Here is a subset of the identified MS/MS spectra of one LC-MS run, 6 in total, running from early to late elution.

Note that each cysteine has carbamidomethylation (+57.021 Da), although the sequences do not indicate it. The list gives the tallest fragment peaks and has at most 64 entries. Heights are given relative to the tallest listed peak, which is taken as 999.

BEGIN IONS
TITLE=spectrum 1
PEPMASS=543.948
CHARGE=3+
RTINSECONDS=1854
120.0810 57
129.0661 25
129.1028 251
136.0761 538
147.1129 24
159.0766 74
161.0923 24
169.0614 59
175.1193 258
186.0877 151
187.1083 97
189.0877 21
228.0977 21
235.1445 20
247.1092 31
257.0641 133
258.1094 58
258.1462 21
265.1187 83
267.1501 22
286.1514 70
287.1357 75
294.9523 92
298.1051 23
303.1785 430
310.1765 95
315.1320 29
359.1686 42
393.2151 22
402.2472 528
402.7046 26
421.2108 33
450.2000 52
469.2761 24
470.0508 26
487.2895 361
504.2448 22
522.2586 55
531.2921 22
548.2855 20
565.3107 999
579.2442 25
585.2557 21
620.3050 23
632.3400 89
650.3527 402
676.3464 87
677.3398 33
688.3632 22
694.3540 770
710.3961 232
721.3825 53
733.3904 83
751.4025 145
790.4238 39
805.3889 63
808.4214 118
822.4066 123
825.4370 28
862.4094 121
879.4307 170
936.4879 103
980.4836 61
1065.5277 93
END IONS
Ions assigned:
  136.0761 Imm-Y
  159.0766 internal-TG
  161.0923 internal-TS-CO
  175.1193 y1
  186.0877 internal-GQ
  189.0877 internal-TS
  235.1445 b5-H2O(2+)
  247.1092 internal-YT-H2O
  258.1094 internal-QE
  258.1462 internal-SGL
  265.1187 internal-YT
  286.1514 y2-NH3
  287.1357 internal-TGQ
  303.1785 y2
  315.1320 internal-GQE
  402.2472 y3
  402.7046 y6-H2O(2+)
  421.2108 internal-SGLY
  450.2000 internal-YTGQ
  469.2761 b5-H2O
  487.2895 b5
  548.2855 y4-NH3
  565.3107 y4
  620.3050 y10-NH3(2+)
  632.3400 b6-H2O
  650.3527 b6
  676.3464 y5-H2O
  694.3540 y5
  733.3904 b7-H2O
  751.4025 b7
  805.3889 y6-NH3
  808.4214 b8
  822.4066 y6
  862.4094 y7-NH3
  879.4307 y7
  936.4879 b9
  980.4836 y8
  1065.5277 b10
ID: KTSGLYTGQEYVQR 99%
Intensity explained: 81%
Backbone bonds with an ion: 9 of 13
Residues the ladder does not order: K1-L5

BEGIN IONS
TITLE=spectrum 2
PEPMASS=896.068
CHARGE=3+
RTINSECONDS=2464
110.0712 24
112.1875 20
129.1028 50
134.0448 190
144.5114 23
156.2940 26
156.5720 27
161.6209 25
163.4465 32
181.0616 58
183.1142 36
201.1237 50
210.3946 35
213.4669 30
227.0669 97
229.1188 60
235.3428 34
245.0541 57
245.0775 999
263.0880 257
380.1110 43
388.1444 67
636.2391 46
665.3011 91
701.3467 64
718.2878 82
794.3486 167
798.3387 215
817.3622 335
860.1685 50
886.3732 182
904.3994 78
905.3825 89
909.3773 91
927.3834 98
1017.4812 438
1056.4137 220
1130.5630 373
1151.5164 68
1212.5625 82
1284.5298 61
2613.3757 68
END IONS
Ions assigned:
  110.0712 Imm-H
  134.0448 y1
  183.1142 internal-SL-H2O
  201.1237 internal-SL
  229.1188 internal-EV
  245.0775 y2-H2O
  263.0880 y2
  388.1444 internal-GSQD
  718.2878 b6
  798.3387 y7
  817.3622 b7
  886.3732 b8-H2O
  904.3994 b8
  909.3773 y8-H2O
  927.3834 y8
  1017.4812 b9
  1056.4137 y9
  1130.5630 b10
  1151.5164 y10-H2O
  1212.5625 b22(2+)
  1284.5298 y11
ID: KDSEEEVSLLGSQDIEEGNHQVED 90%
Intensity explained: 78%
Backbone bonds with an ion: 11 of 23
Residues the ladder does not order: K1-E6, G11-Q13, D14-I15, G18-V22

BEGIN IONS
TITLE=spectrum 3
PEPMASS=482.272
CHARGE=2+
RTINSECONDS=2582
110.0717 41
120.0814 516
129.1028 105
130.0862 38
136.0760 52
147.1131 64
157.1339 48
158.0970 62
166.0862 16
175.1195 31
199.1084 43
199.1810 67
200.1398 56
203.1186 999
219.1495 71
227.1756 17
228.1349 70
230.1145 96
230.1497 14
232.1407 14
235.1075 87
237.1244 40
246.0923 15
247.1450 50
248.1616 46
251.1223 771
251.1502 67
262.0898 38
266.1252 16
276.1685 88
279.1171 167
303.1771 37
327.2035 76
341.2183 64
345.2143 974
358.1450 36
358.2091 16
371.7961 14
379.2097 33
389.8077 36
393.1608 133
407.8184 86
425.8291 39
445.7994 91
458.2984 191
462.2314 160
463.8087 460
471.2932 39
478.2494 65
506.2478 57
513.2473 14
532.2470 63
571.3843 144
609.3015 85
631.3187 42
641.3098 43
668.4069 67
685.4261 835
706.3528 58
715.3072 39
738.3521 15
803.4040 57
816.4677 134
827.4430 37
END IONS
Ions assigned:
  120.0814 Imm-F
  129.1028 y1-H2O
  130.0862 y1-NH3
  147.1131 y1
  199.1084 internal-PT
  199.1810 internal-II-CO
  200.1398 internal-NI-CO
  227.1756 internal-II
  228.1349 internal-NI
  230.1497 y2-H2O
  246.0923 internal-MN
  248.1616 y2
  251.1223 a2
  279.1171 b2
  327.2035 y3-H2O
  341.2183 internal-NII
  345.2143 y3
  393.1608 b3
  458.2984 y4
  478.2494 a4
  506.2478 b4
  571.3843 y5
  668.4069 y6-NH3
  685.4261 y6
  816.4677 y7
ID: FMNIIPTK 99%
Intensity explained: 59%
Backbone bonds with an ion: 7 of 7
Residues the ladder does not order: none

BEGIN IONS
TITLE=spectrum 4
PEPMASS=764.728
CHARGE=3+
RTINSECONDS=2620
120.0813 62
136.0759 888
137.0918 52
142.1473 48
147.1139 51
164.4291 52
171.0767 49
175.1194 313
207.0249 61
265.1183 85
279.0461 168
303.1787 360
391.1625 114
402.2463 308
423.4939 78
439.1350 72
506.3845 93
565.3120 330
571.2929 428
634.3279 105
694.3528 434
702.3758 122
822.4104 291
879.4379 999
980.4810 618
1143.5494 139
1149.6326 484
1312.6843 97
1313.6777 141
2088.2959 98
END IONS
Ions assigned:
  120.0813 Imm-F
  136.0759 Imm-Y
  175.1194 y1
  265.1183 internal-YT
  303.1787 y2
  402.2463 y3
  565.3120 y4
  694.3528 y5
  822.4104 y6
  879.4379 y7
  980.4810 y8
  1143.5494 y9
  1149.6326 b11
  1312.6843 b12
  1313.6777 b12+i
ID: FLFPASKTSGLYTGQEYVQR 90%
Intensity explained: 78%
Backbone bonds with an ion: 9 of 19
Residues the ladder does not order: F1-L11

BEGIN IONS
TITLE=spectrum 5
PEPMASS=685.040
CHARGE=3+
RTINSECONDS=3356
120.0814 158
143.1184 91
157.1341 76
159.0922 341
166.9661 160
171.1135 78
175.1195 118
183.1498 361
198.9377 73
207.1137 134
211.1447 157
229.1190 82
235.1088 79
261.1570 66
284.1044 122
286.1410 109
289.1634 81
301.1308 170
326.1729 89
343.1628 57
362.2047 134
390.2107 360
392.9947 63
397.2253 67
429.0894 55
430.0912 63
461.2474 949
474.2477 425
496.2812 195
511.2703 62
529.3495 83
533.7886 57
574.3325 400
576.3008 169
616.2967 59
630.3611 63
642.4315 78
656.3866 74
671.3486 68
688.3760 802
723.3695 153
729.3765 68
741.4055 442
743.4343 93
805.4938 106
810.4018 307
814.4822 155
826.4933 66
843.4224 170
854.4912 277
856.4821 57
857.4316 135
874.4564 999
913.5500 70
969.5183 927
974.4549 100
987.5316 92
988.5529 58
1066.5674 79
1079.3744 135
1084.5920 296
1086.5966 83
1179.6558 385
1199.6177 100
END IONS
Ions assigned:
  143.1184 internal-LG-CO
  159.0922 Imm-W
  171.1135 internal-LG
  175.1195 y1
  183.1498 internal-PL-CO
  211.1447 internal-PL
  229.1190 internal-ID
  286.1410 internal-GID
  289.1634 y2
  301.1308 internal-WN
  326.1729 internal-IDP
  362.2047 b7-H2O(2+)
  390.2107 y3
  397.2253 internal-PIW
  461.2474 y4
  474.2477 b4
  496.2812 internal-PLGID
  511.2703 internal-PIWN
  533.7886 b10(2+)
  574.3325 y5
  671.3486 y6-NH3
  688.3760 y6
  741.4055 b7
  826.4933 a8
  854.4912 b8
  857.4316 y7-NH3
  874.4564 y7
  969.5183 b9
  987.5316 y8
  1066.5674 b10
  1084.5920 y9
  1179.6558 b11
  1199.6177 y10
ID: RGPYPLGIDPIWNLATNR 99%
Intensity explained: 74%
Backbone bonds with an ion: 12 of 17
Residues the ladder does not order: R1-Y4, P5-G7

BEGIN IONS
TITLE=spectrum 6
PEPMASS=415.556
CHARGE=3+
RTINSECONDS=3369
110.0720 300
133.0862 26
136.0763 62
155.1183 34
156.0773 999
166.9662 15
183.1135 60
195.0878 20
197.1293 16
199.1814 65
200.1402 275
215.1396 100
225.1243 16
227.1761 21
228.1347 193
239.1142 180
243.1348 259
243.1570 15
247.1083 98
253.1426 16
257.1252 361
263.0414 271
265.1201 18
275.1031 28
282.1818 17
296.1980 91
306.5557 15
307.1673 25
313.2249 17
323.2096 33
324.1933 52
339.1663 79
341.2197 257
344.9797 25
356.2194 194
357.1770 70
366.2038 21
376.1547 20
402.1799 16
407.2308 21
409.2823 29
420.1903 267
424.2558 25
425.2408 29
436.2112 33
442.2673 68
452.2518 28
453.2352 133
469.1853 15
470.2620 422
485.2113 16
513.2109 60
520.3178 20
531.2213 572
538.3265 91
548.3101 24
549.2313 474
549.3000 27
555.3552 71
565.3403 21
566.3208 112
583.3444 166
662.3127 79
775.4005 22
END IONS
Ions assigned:
  110.0720 Imm-H
  136.0763 Imm-Y
  156.0773 y1
  199.1814 internal-LL-CO
  200.1402 a2
  215.1396 internal-LE-CO
  225.1243 internal-LE-H2O
  227.1761 internal-LL
  228.1347 b2
  239.1142 y2-H2O
  243.1348 internal-LE
  247.1083 internal-YT-H2O
  257.1252 y2
  265.1201 internal-YT
  313.2249 a3
  323.2096 b3-H2O
  324.1933 b3-NH3
  341.2197 b3
  356.2194 internal-LLE
  402.1799 y3-H2O
  420.1903 y3
  442.2673 a4
  452.2518 b4-H2O
  453.2352 b4-NH3
  470.2620 b4
  531.2213 y4-H2O
  549.2313 y4
  555.3552 a5
  565.3403 b5-H2O
  566.3208 b5-NH3
  583.3444 b5
  662.3127 y5
  775.4005 y6
ID: NLLELIEYTH 99%
Intensity explained: 83%
Backbone bonds with an ion: 8 of 9
Residues the ladder does not order: N1-L2

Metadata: The specimen is from Homo sapiens. Precursor fragmentation: HCD.